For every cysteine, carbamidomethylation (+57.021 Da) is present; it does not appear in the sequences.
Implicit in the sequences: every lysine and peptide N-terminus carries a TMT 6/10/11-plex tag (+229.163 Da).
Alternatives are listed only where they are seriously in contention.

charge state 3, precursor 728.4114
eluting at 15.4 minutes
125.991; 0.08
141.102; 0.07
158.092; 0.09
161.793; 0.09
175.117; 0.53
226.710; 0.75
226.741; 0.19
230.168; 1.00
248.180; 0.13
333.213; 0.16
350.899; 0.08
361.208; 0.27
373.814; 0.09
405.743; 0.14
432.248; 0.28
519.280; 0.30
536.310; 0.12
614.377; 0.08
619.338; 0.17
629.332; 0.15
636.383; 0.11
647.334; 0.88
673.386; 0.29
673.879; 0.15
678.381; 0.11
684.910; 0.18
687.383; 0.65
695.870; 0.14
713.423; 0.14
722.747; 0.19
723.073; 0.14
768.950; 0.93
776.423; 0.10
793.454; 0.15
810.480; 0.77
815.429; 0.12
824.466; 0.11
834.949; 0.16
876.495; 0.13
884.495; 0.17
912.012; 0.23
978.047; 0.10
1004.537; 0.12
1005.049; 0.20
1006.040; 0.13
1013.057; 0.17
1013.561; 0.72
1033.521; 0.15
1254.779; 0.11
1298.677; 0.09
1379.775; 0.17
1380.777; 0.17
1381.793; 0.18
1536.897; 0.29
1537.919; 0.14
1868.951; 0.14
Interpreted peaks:
ion	m/z
y(1) +R	175.117
y(6)	713.423
y(7) +P	810.480
y(7)^2+	405.743
y(9) +SK	1254.779
y(11)^2+ +GG	684.910
y(13) +PA	1536.897
y(13)^2+	768.950
y(15)^2+ +SQ	876.495
y(16)^2+ +A	912.012
b(1) +M	361.208
b(2) +A	432.248
b(3) +S	519.280
b(4) +Q	647.334
b(6) +PA	815.429
b(10)^2+	687.383
b(13)^2+ +PPT	834.949
b(14)^2+ +V	884.495
b(16)^2+ +QI	1005.049
y(1)-NH3	158.092
y(7)-NH3	793.454
y(14)-NH3^2+	824.466
b(4)-H2O	629.332
b(10)-H2O^2+	678.381
a(1)	333.213
a(4)	619.338
precursor-NH3^3+	722.747
whole tag	230.168
precursor-NH3^3+ isotope	723.073
y(13) isotope	1537.919
Ranked matches: {"MASQPAGGSKPPTVQIR": "almost certain"}
Mods: only the fixed ones | Calculated mass: 2182.2298 Da | Intensity explained: 66% | Bonds covered: 11 of 16 | Neutral mass: 2182.212 Da | Residues the ladder does not order: P5-A6, S9-K10, P12-T13, Q15-I16

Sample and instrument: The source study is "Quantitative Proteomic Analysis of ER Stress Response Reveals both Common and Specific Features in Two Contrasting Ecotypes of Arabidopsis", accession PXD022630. Sample organism: Arabidopsis thaliana. Conditions of this sample: material: whole seedlings. The peptides result from digestion with trypsin. Spectra were acquired by HCD fragmentation; the instrument was Q Exactive.